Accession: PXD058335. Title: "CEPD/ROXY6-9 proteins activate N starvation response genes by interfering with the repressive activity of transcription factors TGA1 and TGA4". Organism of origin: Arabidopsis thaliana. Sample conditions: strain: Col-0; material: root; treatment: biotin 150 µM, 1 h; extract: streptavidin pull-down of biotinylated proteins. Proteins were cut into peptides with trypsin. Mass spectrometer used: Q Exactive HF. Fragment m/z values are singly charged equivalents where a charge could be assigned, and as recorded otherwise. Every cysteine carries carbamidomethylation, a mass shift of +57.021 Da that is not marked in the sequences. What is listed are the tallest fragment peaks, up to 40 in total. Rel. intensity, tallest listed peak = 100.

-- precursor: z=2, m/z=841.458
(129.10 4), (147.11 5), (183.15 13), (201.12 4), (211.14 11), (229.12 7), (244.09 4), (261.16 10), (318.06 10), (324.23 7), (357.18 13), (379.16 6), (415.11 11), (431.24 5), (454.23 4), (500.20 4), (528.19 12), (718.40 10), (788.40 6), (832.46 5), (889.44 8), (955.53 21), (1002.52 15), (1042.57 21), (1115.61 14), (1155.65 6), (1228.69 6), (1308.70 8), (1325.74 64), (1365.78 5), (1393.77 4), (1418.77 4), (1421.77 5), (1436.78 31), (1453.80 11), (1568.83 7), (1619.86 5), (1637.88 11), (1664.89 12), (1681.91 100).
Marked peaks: -
First choice: no reliable match
Measured neutral mass: 1680.901 Da